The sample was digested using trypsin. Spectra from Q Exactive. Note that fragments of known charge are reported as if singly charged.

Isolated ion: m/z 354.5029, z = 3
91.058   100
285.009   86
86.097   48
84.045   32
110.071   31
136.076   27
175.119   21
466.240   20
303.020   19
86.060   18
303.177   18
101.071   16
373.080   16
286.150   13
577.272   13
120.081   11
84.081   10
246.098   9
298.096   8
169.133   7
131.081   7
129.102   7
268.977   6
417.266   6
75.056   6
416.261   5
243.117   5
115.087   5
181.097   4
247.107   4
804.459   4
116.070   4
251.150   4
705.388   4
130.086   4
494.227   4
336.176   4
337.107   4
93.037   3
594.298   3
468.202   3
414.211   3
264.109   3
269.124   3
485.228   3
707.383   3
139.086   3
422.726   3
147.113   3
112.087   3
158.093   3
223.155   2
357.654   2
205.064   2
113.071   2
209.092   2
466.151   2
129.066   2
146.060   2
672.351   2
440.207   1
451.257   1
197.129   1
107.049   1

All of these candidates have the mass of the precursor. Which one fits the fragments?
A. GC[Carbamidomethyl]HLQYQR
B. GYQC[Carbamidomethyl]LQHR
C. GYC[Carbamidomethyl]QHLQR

GC[Carbamidomethyl]HLQYQR, choice A. Count the b and y ions that match: 7 for A, 1 for B and 3 for C.

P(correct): 99%
Ions assigned: {"84.045": "immonium Q-NH3", "86.097": "immonium L/I", "101.071": "immonium Q", "110.071": "immonium H", "112.087": "immonium R-NH3", "136.076": "immonium Y", "158.093": "y1-NH3", "175.119": "y1", "286.150": "y2-NH3", "303.177": "y2", "337.107": "b3-H2O", "414.211": "y6-NH3 2+", "422.726": "y6 2+", "440.207": "a4", "466.240": "y3", "468.202": "b4", "494.227": "y7-NH3 2+", "577.272": "y4-NH3", "594.298": "y4", "707.383": "y5"}